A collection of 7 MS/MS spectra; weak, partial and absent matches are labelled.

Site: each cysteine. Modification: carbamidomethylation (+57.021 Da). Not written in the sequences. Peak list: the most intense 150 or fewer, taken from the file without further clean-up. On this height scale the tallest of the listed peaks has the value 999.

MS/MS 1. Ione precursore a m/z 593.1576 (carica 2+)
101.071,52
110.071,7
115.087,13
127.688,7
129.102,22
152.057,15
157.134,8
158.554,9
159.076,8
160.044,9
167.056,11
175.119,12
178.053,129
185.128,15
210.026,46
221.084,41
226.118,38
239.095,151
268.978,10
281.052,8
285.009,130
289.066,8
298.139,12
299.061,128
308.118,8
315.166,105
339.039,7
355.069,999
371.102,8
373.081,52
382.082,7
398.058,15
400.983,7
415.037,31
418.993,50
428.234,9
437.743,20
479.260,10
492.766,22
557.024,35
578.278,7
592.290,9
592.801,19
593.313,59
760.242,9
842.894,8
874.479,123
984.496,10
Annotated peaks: none made
Candidate: no reliable match
Observed mass: 1184.301 Da

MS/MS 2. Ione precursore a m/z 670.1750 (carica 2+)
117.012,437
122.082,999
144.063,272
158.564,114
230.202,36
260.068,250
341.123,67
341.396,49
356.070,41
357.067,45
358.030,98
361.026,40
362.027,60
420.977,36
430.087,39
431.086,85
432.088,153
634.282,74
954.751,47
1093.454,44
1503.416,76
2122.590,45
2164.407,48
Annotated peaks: none made
Candidate: unassigned
Observed mass: 1338.335 Da

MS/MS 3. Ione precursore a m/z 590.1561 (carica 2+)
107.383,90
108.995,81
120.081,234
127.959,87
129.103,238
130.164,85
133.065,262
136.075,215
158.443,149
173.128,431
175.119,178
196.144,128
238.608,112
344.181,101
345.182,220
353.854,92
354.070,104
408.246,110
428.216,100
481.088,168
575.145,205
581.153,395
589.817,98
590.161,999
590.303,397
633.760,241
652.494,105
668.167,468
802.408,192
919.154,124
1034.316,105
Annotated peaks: none made
Candidate: no confident match
Observed mass: 1178.298 Da

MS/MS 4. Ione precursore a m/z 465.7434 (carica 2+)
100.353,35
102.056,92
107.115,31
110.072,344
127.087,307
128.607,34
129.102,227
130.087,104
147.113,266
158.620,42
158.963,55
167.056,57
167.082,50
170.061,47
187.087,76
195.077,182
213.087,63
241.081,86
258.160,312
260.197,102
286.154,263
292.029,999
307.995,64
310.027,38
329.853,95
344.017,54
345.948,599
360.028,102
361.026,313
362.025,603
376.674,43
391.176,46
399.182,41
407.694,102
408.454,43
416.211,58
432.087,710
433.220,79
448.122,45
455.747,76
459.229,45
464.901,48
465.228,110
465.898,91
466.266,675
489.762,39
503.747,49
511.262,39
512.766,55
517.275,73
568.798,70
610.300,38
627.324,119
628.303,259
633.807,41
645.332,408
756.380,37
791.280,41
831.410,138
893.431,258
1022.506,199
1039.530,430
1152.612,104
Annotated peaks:
* 147.11 = y1 +K
* 517.28 = y5
* 645.33 = y6 +Q
* 831.41 = y7 +W
* 416.21 = y7(2+)
* 286.15 = b2 +VW
* 129.10 = y1-H2O
* 130.09 = y1-NH3
* 628.30 = y6-NH3
* 407.69 = y7-NH3(2+)
* 258.16 = a2
Candidate: VWQQQGGK
Estimated probability: 75%
Observed mass: 929.472 Da

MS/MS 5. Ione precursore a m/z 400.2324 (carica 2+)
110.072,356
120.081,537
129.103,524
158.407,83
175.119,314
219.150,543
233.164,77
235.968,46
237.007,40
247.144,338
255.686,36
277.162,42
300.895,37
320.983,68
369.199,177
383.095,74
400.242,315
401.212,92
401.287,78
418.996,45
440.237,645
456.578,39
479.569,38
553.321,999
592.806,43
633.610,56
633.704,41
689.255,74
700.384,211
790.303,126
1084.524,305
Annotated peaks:
* 175.12 = y1 +R
* 369.20 = y3 +GH
* 440.24 = y4 +A
* 553.32 = y5 +I
* 277.16 = y5(2+)
* 700.38 = y6 +F
* 247.14 = b2 +VF
* 219.15 = a2
* 110.07 = imm. H
* 120.08 = imm. F
Candidate: VFIAGHR
Estimated probability: 90%
Protein match: GDP-L-fucose synthase (fcl, P32055)
Organism: Escherichia coli
Observed mass: 798.450 Da

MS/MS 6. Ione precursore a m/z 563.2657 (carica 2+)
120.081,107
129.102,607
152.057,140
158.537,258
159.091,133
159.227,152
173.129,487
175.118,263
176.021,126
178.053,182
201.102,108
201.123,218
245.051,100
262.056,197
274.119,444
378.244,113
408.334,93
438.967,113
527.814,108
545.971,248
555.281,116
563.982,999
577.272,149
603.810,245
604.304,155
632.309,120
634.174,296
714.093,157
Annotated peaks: none made
Candidate: not identified
Observed mass: 1124.517 Da

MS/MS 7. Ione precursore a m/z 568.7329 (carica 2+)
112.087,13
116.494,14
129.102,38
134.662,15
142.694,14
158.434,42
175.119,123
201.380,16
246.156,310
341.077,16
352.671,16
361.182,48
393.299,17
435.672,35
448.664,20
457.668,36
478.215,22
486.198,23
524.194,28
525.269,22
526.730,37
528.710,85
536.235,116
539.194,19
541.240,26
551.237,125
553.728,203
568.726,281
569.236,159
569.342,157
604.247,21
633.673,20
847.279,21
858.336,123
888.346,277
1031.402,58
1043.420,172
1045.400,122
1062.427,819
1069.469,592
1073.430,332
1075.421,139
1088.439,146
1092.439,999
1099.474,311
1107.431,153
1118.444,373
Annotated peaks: none made
Candidate: no peptide assigned
Observed mass: 1135.451 Da

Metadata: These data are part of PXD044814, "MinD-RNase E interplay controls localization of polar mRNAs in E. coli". Sample source (organism): Escherichia coli. The digestion used trypsin. Data were collected on Q Exactive Plus. The software merged each recognised isotope cluster into one peak at charge 1.